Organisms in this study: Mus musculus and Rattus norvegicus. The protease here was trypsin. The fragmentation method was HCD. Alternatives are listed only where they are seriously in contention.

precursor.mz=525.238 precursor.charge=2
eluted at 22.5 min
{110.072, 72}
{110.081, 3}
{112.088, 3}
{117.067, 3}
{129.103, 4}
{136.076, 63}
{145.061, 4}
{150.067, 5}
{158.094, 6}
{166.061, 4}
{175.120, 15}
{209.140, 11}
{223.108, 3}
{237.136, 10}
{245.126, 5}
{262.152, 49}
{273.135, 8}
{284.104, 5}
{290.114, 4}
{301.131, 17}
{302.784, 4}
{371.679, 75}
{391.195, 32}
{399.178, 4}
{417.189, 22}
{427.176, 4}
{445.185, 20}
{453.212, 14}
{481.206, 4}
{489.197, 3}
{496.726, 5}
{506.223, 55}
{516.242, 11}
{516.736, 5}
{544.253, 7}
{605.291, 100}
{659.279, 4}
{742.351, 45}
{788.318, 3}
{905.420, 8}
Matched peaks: 110.072 [imm H]; 112.088 [imm R-17]; 117.067 [a2]; 136.076 [imm Y]; 145.061 [b2]; 158.094 [y1-17]; 175.120 [y1]; 209.140 [int. HV-28]; 237.136 [int. HV]; 245.126 [y2-17]; 262.152 [y2]; 273.135 [int. YH-28]; 290.114 [b3-18]; 301.131 [int. YH]; 371.679 [y6^2+]; 391.195 [y3]; 417.189 [a4]; 427.176 [b4-18]; 445.185 [b4]; 453.212 [y7^2+]; 481.206 [int. HVDE]; 489.197 [y4-17]; 496.726 [y8^2+]; 506.223 [y4]; 544.253 [b5]; 605.291 [y5]; 659.279 [b6]; 742.351 [y6]; 788.318 [b7]; 905.420 [y7]
Proposed peptide: GSYHVDESR - confident
Modifications: none | Calculated monoisotopic mass: 1048.4574 Da | Cleavages seen: 8 of 8 | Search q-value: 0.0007 | Precursor neutral mass: 1048.461 Da | Termini: one end was not made by the enzyme